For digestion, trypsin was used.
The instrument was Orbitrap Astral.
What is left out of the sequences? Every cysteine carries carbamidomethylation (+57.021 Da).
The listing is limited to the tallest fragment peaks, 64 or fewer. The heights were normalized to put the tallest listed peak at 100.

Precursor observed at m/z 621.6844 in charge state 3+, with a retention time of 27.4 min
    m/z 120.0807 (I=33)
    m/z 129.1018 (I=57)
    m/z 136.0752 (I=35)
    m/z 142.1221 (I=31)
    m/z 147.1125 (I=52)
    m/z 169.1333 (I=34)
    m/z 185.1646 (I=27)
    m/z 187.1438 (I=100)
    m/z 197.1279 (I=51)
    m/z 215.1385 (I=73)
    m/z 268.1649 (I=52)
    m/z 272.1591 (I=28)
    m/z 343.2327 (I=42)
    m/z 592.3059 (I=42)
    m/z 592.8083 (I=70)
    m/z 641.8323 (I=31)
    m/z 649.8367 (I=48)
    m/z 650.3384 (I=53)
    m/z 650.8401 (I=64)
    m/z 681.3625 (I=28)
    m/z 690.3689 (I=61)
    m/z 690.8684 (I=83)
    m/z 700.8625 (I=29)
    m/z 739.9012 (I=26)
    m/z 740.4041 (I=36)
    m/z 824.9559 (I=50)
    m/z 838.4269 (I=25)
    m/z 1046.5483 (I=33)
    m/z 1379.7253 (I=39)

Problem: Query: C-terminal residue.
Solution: K, lysine.

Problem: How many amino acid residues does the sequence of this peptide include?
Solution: Its length is 17 residues.

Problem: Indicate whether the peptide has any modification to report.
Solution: No, nothing to report.

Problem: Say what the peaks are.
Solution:
147.1125: y1 +K
343.2327: y3 +PV
272.1591: y5²⁺ +EA
1046.5483: y9
592.3059: y10²⁺ +H
1379.7253: y12 +PV
690.3689: y12²⁺
739.9012: y13²⁺ +V
824.9559: y15²⁺ +AV
215.1385: b2 +LT
129.1018: y1-H2O
681.3625: y12-H2O²⁺
197.1279: b2-H2O
268.1649: b3-H2O
187.1438: a2
120.0807: imm(F)
690.8684: y12²⁺ iso1
740.4041: y13²⁺ iso1

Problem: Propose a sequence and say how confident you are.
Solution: LTAVVPVHFINEEAPVK
P(correct): 0.99
Could also be: none in contention

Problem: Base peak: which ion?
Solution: The peak at m/z 187.1438 belongs to a2, i.e. the first 2 residues (LT), charge 1+, minus CO.

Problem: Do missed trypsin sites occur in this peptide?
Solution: Missed cleavages: none.

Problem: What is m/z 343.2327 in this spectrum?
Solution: The peak at m/z 343.2327 is y3: the last 3 residues (PVK), charge 1+.

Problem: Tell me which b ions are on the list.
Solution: b2.